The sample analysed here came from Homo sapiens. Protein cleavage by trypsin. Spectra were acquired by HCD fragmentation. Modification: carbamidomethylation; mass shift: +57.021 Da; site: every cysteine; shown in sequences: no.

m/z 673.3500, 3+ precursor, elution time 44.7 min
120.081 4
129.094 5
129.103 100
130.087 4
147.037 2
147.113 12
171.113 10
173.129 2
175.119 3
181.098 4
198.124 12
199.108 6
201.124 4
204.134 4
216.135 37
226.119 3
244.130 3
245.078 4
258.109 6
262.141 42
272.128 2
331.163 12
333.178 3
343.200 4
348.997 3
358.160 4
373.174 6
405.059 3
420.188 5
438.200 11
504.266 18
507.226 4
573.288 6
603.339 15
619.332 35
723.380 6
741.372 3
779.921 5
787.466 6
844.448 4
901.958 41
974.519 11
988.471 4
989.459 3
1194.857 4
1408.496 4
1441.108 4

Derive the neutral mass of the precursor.
2017.028 Da. Working: subtract the proton mass 1.00728 from the m/z, then multiply by 3.

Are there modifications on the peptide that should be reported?
Yes. Modification list: deamidation on Q16.

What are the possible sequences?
{"SKDELSQAEKDLAVLQ(deam)DK": "99%"}

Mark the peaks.
129.103: y(1)-H2O+; 262.141: y(2)+; 901.958: y(16)++; 216.135: b(2)+; 504.266: y(4)+; 603.339: y(5)+; 147.113: y(1)+; 331.163: b(3)+; 198.124: b(2)-H2O+; 171.113: internal AV; 573.288: b(5)+; 787.466: y(7)+; 199.108: b(2)-NH3+; 723.380: y(13)++; 373.174: y(3)-H2O+; 779.921: y(14)++; 988.471: b(9)+; 201.124: internal LS; 130.087: y(1)-NH3+; 245.078: internal DE; 844.448: y(15)++; 358.160: internal DEL; 244.130: y(2)-H2O+; 173.129: internal LS-CO

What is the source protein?
Disabled homolog 2-interacting protein (DAB2IP, Q5VWQ8), residues 1031 to 1048.

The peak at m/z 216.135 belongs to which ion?
m/z 216.135, ion b(2)+, the first 2 residues (SK), charge 1+.

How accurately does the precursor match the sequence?
Referenced to the computed m/z of 673.3478, the error is +3.3 ppm.

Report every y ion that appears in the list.
y1, y2, y4, y5, y7, y13, y14, y15 and y16.